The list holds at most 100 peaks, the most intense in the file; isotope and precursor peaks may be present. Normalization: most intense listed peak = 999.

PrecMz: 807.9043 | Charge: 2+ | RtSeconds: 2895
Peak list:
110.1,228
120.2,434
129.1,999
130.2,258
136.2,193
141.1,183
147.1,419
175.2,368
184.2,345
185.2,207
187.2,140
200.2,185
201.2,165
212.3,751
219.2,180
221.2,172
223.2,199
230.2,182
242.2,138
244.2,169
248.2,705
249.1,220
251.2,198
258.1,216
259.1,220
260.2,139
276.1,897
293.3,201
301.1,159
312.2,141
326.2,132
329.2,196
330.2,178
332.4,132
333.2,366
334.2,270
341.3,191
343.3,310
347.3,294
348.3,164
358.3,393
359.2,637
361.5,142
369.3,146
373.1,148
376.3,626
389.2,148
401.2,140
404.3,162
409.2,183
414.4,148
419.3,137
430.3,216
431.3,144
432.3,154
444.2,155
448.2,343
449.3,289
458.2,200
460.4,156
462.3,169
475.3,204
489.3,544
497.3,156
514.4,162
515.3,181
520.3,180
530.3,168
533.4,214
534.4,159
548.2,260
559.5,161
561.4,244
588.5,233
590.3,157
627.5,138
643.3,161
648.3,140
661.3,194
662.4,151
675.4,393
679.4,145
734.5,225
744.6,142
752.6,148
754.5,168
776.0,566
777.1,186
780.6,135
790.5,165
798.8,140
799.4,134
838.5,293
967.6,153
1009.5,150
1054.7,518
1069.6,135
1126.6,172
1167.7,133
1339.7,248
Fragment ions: 147.1 [y1], 376.3 [y3], 489.3 [y4], 588.5 [y5], 675.4 [y6], 838.5 [y7], 967.6 [y8], 1054.7 [y9], 1167.7 [y10], 1339.7 [y12], 734.5 [y13^2], 276.1 [b2], 333.2 [b3], 448.2 [b4], 561.4 [b5], 648.3 [b6], 1126.6 [b10], 129.1 [y1-H2O], 230.2 [y2-H2O], 358.3 [y3-H2O], 359.2 [y3-NH3], 258.1 [b2-H2O], 259.1 [b2-NH3], 430.3 [b4-H2O], 1009.5 [b9-H2O], 120.2 [a1], 533.4 [a5], 248.2 [y2 or a2], 136.2 [Y immonium]
Candidate peptides:
- M[Oxidation]KGDLSEYSVIQTK 99%
PTMs: oxidation on M1
Formula: C69H115N17O25S
Calculated mass: 1613.7971 Da
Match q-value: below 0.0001

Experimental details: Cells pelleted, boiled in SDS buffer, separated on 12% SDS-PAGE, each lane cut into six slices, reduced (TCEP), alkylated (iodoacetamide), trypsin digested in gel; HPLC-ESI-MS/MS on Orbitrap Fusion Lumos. The sample: organism: Salmonella enterica serovar Typhimurium; material: cells; medium: M9CA medium with glucose. The peptides come from proteins digested with trypsin. What were the spectra measured on? Orbitrap Fusion Lumos. Low-resolution MS/MS; allow 0.5 m/z on fragment masses.